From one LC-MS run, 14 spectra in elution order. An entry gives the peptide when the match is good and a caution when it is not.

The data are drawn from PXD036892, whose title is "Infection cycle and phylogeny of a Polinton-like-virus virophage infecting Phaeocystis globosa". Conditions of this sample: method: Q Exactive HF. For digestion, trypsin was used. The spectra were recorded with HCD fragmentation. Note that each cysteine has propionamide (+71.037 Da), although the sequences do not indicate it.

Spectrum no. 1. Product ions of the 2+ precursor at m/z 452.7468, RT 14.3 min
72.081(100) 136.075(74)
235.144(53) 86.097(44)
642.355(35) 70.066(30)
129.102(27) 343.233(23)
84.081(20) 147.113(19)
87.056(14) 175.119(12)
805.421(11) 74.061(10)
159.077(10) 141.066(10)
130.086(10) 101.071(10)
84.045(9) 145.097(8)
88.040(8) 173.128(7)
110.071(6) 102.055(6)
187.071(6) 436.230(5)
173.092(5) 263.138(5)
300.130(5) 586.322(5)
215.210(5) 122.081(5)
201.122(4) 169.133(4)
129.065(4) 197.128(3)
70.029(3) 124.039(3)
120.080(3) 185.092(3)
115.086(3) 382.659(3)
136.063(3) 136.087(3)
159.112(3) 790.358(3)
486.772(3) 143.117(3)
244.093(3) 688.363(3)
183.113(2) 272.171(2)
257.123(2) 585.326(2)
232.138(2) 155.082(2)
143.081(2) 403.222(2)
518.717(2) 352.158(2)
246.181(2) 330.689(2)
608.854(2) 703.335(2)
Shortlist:
#1 VYGNQPVK (probable)
Chemical formula: C41H65N11O12
Protein match: Large ribosomal subunit protein bL27c (rpl27, G9FIE0)
Fragment annotation: 70.066 -> imm(P), 72.081 -> imm(V), 84.045 -> imm(Q-NH3), 84.081 -> imm(K-NH3), 87.056 -> imm(N), 101.071 -> imm(Q), 129.102 -> y1-H2O, 130.086 -> y1-NH3, 136.075 -> imm(Y), 147.113 -> y1, 169.133 -> internal PV-CO, 197.128 -> internal PV, 235.144 -> a2, 246.181 -> y2, 263.138 -> b2, 300.130 -> internal GNQ, 343.233 -> y3, 642.355 -> y6, 805.421 -> y7

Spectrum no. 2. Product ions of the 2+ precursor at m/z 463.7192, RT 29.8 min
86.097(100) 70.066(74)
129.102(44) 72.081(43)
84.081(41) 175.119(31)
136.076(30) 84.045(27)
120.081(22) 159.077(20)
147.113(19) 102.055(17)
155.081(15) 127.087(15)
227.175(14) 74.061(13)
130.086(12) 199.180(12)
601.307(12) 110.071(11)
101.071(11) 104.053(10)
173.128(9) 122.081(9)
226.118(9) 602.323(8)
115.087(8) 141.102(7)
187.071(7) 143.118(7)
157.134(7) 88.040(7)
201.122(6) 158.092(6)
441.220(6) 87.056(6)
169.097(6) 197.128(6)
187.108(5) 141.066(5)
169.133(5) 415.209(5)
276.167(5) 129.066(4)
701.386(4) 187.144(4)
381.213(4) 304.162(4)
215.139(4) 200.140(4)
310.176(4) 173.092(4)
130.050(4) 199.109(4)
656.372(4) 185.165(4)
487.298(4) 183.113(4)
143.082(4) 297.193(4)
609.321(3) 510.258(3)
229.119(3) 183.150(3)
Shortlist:
#1 DAMVEAYK (probable)
Chemical formula: C40H63N9O14S
Protein match: FKBP3 basic tilted helix bundle domain-containing protein (PANT1444_LOCUS16545, A0A7S0HTU9)
Fragment annotation: 72.081 -> imm(V), 84.045 -> imm(E-H2O), 84.081 -> imm(K-NH3), 88.040 -> a1, 102.055 -> imm(E), 104.053 -> imm(M), 129.102 -> y1-H2O, 130.086 -> y1-NH3, 136.076 -> imm(Y), 147.113 -> y1, 159.077 -> a2, 187.071 -> b2, 310.176 -> y2, 381.213 -> y3, 510.258 -> y4, 609.321 -> y5

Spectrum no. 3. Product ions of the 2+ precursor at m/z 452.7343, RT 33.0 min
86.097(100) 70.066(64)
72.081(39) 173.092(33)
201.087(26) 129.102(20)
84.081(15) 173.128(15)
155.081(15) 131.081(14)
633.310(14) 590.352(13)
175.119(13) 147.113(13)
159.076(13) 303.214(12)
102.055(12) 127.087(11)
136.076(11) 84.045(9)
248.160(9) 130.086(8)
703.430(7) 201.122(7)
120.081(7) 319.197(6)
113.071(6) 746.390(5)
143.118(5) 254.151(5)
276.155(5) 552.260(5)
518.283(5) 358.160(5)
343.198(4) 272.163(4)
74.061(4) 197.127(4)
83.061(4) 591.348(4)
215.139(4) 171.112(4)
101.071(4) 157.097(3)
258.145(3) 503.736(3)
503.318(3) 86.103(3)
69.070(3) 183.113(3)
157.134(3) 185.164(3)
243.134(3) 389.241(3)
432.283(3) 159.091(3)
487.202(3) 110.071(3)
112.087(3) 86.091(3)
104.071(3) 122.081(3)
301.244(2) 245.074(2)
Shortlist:
#1 ASLDELEK (probable)
Chemical formula: C38H65N9O16
Protein match: Plastid lipid-associated protein/fibrillin conserved domain-containing protein (PANT1444_LOCUS8647, A0A7S0HLU9)
Fragment annotation: 84.045 -> imm(E-H2O), 84.081 -> imm(K-NH3), 86.097 -> imm(L/I), 102.055 -> imm(E), 129.102 -> y1-H2O, 130.086 -> y1-NH3, 131.081 -> a2, 147.113 -> y1, 159.076 -> b2, 254.151 -> b3-H2O, 258.145 -> y2-H2O, 272.163 -> b3, 276.155 -> y2, 358.160 -> internal LDE, 389.241 -> y3, 487.202 -> internal DELE, 518.283 -> y4, 633.310 -> y5, 746.390 -> y6

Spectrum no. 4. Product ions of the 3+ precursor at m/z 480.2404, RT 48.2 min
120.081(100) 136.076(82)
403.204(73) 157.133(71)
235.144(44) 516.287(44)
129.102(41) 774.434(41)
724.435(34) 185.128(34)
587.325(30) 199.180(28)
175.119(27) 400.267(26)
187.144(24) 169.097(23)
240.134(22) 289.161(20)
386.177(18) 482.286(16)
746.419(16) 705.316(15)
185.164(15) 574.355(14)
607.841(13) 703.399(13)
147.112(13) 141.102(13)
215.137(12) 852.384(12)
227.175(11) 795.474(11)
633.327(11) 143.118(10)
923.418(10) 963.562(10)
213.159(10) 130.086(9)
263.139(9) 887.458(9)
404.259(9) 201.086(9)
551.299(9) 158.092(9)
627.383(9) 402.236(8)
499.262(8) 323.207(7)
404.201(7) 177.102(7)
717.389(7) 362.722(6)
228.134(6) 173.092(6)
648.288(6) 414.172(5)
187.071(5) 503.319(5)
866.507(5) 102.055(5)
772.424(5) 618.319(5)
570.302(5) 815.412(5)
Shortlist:
#1 FKGEDAGFAINGGR (secure)
Chemical formula: C63H95N19O20
Protein match: Uncharacterized protein (PANT1444_LOCUS1867, A0A7S0DZ93)
Fragment annotation: 102.055 -> imm(E), 120.081 -> imm(F), 158.092 -> y1-NH3, 175.119 -> y1, 289.161 -> y3, 386.177 -> y4-NH3, 403.204 -> y4, 499.262 -> y5-NH3, 516.287 -> y5, 570.302 -> y6-NH3, 587.325 -> y6, 705.316 -> b7, 852.384 -> b8, 923.418 -> b9

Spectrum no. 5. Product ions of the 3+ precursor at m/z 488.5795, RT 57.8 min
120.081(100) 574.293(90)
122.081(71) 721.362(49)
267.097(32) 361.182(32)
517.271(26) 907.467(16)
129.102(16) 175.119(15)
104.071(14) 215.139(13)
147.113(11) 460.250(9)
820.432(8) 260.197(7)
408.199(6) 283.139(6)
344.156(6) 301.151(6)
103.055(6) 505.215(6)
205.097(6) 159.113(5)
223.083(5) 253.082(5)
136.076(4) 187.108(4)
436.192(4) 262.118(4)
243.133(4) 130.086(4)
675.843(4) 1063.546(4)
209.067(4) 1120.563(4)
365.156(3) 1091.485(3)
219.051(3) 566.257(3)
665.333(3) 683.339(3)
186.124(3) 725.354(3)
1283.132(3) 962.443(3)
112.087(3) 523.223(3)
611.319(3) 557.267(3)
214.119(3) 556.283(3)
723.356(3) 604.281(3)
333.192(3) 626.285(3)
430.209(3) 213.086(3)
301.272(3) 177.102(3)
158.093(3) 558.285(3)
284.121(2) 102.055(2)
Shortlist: no confident match

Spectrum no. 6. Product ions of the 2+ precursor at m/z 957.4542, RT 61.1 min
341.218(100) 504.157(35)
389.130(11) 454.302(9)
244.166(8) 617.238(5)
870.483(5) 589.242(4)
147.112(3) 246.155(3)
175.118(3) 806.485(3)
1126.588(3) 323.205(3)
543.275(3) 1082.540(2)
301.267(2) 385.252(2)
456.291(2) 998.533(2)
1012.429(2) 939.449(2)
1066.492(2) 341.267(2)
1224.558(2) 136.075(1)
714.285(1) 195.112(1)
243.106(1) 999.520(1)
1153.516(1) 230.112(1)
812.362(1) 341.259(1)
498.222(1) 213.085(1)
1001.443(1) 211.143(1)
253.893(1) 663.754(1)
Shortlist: unassigned

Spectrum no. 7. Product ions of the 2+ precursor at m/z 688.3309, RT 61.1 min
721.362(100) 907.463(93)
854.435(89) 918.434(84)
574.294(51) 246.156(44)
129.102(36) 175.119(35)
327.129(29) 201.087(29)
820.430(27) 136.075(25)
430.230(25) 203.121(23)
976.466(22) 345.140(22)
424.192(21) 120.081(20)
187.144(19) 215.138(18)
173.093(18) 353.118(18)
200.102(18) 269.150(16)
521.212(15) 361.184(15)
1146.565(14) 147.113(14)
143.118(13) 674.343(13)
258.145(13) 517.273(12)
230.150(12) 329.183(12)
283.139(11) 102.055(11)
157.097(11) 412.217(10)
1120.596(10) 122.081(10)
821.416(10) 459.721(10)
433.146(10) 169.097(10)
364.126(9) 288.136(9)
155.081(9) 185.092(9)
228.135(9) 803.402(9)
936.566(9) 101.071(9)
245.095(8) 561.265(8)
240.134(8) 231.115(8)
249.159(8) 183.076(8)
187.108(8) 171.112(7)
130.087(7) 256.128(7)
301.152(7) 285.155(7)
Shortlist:
#1 AESGIPM[Oxidation]LAEDAR (probable)
Chemical formula: C56H94N16O22S
Fragment annotation: 102.055 -> imm(E), 173.093 -> a2, 175.119 -> y1, 183.076 -> b2-H2O, 201.087 -> b2, 240.134 -> internal SGI-H2O, 246.156 -> y2, 258.145 -> internal SGI, 327.129 -> b4-H2O, 345.140 -> b4, 361.184 -> y3, 459.721 -> y8++, 561.265 -> y5, 674.343 -> y6, 854.435 -> y8-CH4SO, 918.434 -> y8

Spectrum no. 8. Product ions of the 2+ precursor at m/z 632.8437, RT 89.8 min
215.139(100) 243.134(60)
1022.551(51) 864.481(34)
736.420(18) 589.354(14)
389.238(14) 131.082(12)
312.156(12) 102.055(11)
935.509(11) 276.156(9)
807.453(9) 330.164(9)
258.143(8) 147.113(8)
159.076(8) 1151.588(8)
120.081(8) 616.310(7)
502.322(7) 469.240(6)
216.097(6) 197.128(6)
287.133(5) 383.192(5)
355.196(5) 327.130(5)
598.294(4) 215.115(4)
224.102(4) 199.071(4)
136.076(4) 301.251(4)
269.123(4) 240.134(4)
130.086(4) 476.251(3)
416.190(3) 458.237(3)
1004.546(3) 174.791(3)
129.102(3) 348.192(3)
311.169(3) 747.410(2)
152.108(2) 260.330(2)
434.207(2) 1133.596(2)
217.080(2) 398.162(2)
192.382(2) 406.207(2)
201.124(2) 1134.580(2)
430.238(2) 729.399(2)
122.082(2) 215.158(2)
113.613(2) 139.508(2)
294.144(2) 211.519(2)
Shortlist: no peptide assigned

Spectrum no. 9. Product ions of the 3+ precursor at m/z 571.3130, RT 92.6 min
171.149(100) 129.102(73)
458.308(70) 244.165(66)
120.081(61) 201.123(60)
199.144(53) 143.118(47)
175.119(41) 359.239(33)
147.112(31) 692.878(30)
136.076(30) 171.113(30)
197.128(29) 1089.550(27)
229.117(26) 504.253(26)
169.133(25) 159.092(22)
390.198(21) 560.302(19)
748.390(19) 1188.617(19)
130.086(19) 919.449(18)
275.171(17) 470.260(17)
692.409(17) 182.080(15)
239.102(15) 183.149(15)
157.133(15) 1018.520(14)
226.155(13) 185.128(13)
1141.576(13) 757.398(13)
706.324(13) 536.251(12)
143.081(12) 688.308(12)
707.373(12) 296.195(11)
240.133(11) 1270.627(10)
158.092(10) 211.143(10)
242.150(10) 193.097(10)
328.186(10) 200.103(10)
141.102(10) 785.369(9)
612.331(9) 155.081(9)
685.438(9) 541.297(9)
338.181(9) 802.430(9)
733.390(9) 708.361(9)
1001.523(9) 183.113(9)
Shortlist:
#1 K[Acetyl]AVAEAVAEAVAAAAEAK (outside chance)
#2 [Acetyl]-KAVAEAVAEAVAAAAEAK (outside chance)
Fragment annotation under the best match: 129.102 -> y1-H2O, 130.086 -> y1-NH3, 143.118 -> a1, 147.112 -> y1, 171.113 -> b3++, 201.123 -> y2-NH3, 242.150 -> b2, 541.297 -> b5, 560.302 -> y6, 612.331 -> b6, 1001.523 -> y11

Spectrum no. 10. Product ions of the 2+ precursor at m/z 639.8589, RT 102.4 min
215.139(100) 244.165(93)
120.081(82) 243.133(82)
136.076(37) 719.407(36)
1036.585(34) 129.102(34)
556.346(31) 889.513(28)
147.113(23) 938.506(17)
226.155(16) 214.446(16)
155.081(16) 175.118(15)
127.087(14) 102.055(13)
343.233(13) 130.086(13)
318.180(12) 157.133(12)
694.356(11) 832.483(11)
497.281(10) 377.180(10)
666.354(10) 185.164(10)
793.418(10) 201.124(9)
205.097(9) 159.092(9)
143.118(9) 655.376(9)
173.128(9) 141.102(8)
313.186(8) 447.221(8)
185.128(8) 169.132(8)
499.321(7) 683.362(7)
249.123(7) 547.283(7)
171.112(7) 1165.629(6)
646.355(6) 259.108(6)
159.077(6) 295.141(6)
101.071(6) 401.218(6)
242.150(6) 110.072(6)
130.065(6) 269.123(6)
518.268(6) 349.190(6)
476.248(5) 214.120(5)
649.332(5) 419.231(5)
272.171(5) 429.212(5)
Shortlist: not identified

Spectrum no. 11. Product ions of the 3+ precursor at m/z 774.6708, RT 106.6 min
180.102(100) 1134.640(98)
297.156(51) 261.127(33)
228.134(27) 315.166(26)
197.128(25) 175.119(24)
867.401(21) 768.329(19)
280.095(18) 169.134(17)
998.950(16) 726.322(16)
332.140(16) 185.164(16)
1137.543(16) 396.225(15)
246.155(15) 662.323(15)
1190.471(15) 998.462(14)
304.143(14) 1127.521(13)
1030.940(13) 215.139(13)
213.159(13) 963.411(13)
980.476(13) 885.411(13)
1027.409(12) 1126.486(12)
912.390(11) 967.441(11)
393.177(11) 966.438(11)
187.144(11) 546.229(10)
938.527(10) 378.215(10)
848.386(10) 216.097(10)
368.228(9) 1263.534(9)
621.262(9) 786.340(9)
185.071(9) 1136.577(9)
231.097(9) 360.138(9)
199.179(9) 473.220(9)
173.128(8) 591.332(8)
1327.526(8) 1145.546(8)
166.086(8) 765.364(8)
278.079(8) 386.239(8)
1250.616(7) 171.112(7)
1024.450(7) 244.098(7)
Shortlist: unassigned

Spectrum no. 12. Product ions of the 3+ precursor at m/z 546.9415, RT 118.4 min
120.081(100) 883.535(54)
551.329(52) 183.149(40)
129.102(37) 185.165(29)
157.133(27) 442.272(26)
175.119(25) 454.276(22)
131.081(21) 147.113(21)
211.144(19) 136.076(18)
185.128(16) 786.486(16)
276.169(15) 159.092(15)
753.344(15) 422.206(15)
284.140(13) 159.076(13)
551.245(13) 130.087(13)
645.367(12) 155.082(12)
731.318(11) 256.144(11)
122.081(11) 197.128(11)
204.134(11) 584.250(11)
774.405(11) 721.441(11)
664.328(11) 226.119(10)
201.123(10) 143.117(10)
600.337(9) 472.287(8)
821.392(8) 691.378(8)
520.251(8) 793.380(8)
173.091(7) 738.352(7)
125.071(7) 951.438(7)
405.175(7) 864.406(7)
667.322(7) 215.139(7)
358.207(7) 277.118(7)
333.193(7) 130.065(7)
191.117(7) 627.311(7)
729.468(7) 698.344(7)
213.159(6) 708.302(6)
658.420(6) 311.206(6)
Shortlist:
#1 ALFEQVSAELEAM[Oxidation]GK (secure)
Chemical formula: C71H115N17O25S
Protein match: 6-phosphogluconate dehydrogenase NADP-binding domain-containing protein (PANT1444_LOCUS5838, A0A7S0E9R1)
Fragment annotation: 120.081 -> imm(F), 129.102 -> y1-H2O, 130.087 -> y1-NH3, 147.113 -> y1, 157.133 -> a2, 185.128 -> b2, 204.134 -> y2, 358.207 -> y4-CH4SO, 405.175 -> y4-NH3, 422.206 -> y4, 551.245 -> y5, 600.337 -> y6-CH4SO, 664.328 -> y6, 793.380 -> y7, 864.406 -> y8, 951.438 -> y9

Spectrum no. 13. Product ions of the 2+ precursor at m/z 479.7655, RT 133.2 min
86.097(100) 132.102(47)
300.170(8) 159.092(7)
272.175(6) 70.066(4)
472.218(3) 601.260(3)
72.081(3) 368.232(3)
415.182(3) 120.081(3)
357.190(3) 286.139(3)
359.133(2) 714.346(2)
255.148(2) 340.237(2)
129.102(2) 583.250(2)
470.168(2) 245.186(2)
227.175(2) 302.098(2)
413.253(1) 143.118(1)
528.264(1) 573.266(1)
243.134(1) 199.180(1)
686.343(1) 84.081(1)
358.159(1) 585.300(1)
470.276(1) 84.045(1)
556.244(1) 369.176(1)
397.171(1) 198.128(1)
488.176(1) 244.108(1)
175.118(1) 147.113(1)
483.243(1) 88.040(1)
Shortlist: unidentified

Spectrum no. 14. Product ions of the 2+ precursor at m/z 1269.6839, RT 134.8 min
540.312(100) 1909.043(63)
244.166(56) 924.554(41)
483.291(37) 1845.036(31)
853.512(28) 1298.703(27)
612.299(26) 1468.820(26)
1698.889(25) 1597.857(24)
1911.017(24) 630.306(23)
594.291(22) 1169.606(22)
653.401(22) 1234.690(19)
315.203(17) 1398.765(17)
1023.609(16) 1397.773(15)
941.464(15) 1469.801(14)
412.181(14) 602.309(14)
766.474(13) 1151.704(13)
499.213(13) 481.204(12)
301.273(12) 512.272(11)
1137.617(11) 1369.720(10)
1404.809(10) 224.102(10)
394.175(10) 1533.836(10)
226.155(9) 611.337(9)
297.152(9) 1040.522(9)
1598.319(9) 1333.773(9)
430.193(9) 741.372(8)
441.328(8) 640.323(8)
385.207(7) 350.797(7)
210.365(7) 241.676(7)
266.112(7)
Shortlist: unknown